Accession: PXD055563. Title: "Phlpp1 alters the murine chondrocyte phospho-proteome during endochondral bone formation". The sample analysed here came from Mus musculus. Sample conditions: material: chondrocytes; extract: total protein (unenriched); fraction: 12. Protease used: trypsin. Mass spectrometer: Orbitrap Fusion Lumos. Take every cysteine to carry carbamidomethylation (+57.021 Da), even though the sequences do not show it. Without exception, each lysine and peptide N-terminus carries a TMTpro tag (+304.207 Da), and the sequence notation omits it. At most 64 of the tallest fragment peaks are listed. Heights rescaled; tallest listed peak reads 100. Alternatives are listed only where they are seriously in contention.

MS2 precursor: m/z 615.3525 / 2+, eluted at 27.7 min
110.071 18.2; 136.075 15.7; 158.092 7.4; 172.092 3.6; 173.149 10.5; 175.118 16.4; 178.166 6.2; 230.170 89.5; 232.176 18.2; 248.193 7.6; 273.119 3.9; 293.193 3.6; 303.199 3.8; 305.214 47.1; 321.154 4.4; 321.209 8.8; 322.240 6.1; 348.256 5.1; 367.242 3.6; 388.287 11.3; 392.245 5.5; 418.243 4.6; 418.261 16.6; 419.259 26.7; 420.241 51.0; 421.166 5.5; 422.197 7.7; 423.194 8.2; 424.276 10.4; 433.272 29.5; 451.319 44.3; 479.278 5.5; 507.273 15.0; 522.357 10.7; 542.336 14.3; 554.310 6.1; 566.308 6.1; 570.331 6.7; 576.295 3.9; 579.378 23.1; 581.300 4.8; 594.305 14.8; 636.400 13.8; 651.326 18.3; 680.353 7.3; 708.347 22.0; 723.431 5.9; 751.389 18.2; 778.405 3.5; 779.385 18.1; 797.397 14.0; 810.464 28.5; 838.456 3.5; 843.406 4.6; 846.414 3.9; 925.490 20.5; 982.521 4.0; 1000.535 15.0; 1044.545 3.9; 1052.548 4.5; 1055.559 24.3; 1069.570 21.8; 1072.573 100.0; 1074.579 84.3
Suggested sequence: DSSGGAK
Probability: 99%
Chemical formula: C39[13C]14H90N10[15N]4O18; Precursor mass error: -0.3 ppm; Matched intensity: 35%; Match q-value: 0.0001; Protein match: 5'-AMP-activated protein kinase subunit beta-1 (Prkab1, Q9R078); Position in protein: 23-29; Protein's organism: Mus musculus; Precursor neutral mass: 1228.690 Da
Peak assignments: 420.241: b(1); 305.214: cleaved tag; 451.319: y(1); 810.464: y(6); 579.378: y(3); 708.347: b(5); 651.326: b(4); 751.389: a(6); 779.385: b(6); 507.273: b(2); 594.305: b(3); 636.400: y(4); 522.357: y(2); 680.353: a(5); 566.308: a(3); 723.431: y(5); 479.278: a(2); 392.245: a(1); 273.119: int SGGA; 576.295: b(3)-H2O